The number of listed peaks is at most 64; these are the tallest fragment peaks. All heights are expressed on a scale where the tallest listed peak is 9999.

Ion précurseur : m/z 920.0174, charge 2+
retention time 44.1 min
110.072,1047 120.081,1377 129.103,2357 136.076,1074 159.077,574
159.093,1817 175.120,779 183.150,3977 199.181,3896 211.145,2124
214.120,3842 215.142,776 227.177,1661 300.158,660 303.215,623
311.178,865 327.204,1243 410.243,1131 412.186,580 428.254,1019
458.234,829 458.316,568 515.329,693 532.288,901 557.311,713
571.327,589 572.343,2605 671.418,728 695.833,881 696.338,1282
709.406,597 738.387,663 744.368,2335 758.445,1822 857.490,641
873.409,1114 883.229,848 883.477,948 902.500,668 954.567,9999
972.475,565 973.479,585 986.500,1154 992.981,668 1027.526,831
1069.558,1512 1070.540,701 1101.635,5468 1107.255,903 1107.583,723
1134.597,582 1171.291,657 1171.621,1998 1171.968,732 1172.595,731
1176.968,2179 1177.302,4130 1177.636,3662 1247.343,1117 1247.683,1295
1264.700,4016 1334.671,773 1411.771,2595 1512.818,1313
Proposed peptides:
  VNLTFYFPVSVGGPITK 99%
PTMs: none
Elemental formula: C89H135N19O23
Theoretical neutral mass: 1837.9978 Da
Precursor mass error: +12.2 ppm
Bond coverage: 9 of 16
Protein: ABC transporter, periplasmic substrate-binding protein (DVU_3162, Q725I7)
Species: Nitratidesulfovibrio vulgaris
Observed mass: 1838.020 Da
Order not shown by the fragments: V1-N2, P8-V9, G12-K17
Fragment annotation:
m/z 120.08: immonium F
m/z 129.10: y1-H2O
m/z 136.08: immonium Y
m/z 183.15: int(PI-CO)
m/z 211.15: int(PI)
m/z 214.12: b2
m/z 215.14: int(LT)
m/z 327.20: b3
m/z 410.24: b4-H2O
m/z 412.19: int(TFY)
m/z 428.25: b4
m/z 557.31: b5-H2O
m/z 572.34: y6
m/z 671.42: y7
m/z 738.39: b6
m/z 758.45: y8
m/z 954.57: y10
m/z 1101.64: y11
m/z 1247.68: y12-NH3
m/z 1264.70: y12
m/z 1411.77: y13
m/z 1512.82: y14

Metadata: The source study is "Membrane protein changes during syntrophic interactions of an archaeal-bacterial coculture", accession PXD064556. The study covers Nitratidesulfovibrio vulgaris str. Hildenborough and Methanococcus maripaludis S2. Experimental condition: material: whole cells; medium: CCMA medium, anaerobic, 37 °C; time: stationary phase. Enzyme used for proteolysis: trypsin. The instrument in this experiment was Orbitrap Exploris 480; ions were fragmented by HCD.